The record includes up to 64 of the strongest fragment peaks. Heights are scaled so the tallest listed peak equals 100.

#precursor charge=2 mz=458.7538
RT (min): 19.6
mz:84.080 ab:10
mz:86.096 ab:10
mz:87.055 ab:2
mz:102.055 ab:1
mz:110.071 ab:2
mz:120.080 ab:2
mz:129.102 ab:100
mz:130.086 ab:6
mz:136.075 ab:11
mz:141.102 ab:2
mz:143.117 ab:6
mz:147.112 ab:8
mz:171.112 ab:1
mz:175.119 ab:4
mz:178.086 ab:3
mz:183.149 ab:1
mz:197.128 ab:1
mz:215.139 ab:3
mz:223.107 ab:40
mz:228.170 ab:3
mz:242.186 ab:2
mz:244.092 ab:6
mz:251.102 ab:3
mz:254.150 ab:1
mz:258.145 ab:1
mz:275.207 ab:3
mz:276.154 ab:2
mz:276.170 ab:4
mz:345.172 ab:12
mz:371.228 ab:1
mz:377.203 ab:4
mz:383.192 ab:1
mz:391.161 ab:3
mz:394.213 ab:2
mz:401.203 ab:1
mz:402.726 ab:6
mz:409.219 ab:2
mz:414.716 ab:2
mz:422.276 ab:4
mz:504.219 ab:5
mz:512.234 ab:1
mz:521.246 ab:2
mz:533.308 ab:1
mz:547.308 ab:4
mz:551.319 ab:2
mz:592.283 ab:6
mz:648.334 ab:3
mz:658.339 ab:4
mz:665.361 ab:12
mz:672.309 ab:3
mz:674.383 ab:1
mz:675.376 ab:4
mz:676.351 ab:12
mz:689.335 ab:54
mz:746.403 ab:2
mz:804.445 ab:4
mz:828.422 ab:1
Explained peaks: 84.080: imm K-17, 175.119: y1, 228.170: b2, 345.172: y5(2+), 409.219: y6(2+), 504.219: y3-17, 521.246: y3, 592.283: y4, 672.309: y5-17, 689.335: y5
Potential peptides:
1. VKPAW(+31.99)QR 90%
Modified residues: dioxidation on W5; Elemental formula: C41H65N13O11; Calculated monoisotopic mass: 915.4926 Da; Mass error: +0.4 ppm; Explained intensity: 25%; Bonds covered: 5 of 6; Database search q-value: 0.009; Residues the ladder does not order: W5-Q6

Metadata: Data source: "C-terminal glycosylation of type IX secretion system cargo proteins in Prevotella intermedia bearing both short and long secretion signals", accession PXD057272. organism=Prevotella intermedia ATCC 25611 = DSM 20706. The sample: strain: ATCC 25611; medium: brain-heart infusion and tryptic soy broth with hemin, vitamin K and cysteine; time: 24 h growth. Proteolysis was carried out with trypsin. Instrument used: Orbitrap Fusion Lumos.